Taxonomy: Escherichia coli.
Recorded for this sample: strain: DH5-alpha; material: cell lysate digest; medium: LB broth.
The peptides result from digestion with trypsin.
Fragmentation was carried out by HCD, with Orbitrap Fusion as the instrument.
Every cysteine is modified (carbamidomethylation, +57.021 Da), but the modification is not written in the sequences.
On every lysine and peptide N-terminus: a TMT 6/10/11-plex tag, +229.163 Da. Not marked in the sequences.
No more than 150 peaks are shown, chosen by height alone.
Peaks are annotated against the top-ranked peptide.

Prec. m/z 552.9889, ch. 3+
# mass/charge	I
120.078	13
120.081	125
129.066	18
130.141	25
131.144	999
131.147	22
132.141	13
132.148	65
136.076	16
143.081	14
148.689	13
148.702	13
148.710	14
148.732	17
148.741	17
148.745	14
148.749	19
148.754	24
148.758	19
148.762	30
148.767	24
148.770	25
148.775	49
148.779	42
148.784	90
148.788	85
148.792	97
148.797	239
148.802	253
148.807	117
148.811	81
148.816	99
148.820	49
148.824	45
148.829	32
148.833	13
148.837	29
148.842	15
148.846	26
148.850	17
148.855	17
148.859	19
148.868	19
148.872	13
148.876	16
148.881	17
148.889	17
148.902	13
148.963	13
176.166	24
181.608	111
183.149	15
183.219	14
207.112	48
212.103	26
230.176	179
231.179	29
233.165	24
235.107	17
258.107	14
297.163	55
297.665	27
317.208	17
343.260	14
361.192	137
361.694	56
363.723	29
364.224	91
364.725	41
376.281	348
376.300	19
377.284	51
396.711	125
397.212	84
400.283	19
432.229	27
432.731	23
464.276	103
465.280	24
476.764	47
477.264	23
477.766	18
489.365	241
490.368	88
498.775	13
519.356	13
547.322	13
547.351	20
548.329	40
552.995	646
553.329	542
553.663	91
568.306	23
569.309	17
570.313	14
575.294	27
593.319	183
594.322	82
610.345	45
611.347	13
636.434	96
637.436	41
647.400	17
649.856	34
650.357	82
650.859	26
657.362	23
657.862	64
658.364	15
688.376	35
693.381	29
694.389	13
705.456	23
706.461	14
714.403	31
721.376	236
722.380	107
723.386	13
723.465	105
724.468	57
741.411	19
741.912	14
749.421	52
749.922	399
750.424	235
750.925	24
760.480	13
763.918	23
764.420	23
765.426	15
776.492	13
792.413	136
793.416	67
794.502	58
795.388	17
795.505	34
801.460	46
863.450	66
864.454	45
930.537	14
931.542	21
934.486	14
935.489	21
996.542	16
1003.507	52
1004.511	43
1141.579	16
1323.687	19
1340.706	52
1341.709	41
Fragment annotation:
tag reporter 131.144
y1 376.281
y2 489.365
b4 721.376
b3 593.319
b5 792.413
F immonium 120.081
b4 M+1 722.380
y4 723.465
b2 464.276
y3 636.434
y2 M+1 490.368
b3 M+1 594.322
b5 M+1 793.416
b6 863.450
tag reporter M+1 132.148
y5 794.502
y4 M+1 724.468
b8-H2O 1003.507
y1 M+1 377.284
b6 M+1 864.454
b8-H2O M+1 1004.511
y3 M+1 637.436
y5 M+1 795.505
a4 693.381
tag reporter 130.141
b2 M+1 465.280
y4-H2O 705.456
a5 764.420
tag reporter 131.147
b1 317.208
a5 M+1 765.426
y4-H2O M+1 706.461
b7 934.486
y5-H2O 776.492
a4 M+1 694.389
b4 M+2 723.386
Plausible peptides:
#1 SFEQAAASFLK (confidence 99%)
Modified residues: only the fixed ones
Calculated monoisotopic mass: 1655.9289 Da
Matched intensity: 38%
Bond coverage: 10 of 10
Protein match: Quinone oxidoreductase 1 (qorA, P28304)
Position in protein: 114-124
Protein's organism: Escherichia coli
Specificity: one end was not made by the enzyme
Order not fixed by the main ion series: none